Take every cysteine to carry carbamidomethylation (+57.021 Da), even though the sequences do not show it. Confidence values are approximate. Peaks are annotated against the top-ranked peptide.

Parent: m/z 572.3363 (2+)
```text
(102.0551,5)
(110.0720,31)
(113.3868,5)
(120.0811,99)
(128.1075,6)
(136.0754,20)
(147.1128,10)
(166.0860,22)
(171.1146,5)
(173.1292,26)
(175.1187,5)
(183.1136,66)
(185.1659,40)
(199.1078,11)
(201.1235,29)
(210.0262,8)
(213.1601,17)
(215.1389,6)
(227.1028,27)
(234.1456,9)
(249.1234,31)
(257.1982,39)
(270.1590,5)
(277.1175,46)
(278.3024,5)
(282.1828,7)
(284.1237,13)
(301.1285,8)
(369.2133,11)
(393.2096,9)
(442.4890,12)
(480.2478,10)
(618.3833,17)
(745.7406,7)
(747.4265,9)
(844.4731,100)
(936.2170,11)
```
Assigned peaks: y1 +K (147.1128), y2 +S (234.1456), y6 (618.3833), y7 +E (747.4265), y8 +P (844.4731), b2 +VT (201.1235), b2-H2O (183.1136), b3-H2O (282.1828), a2 (173.1292), int PEG (284.1237), imm E (102.0551)
Top candidate: VTVPEGLTLSK
P(correct): 99%
Molecular formula: C51H90N12O17 | Theoretical neutral mass: 1142.6547 Da | Error: +2.9 ppm | Cleavages seen: 6 of 10 | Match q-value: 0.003

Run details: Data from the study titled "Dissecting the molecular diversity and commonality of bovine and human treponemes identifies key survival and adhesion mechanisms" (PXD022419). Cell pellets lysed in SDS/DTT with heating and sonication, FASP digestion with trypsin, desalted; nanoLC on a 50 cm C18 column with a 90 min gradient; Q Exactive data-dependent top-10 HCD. Experimental condition: material: cell pellet. Protein cleavage by trypsin. Acquisition was done on Q Exactive.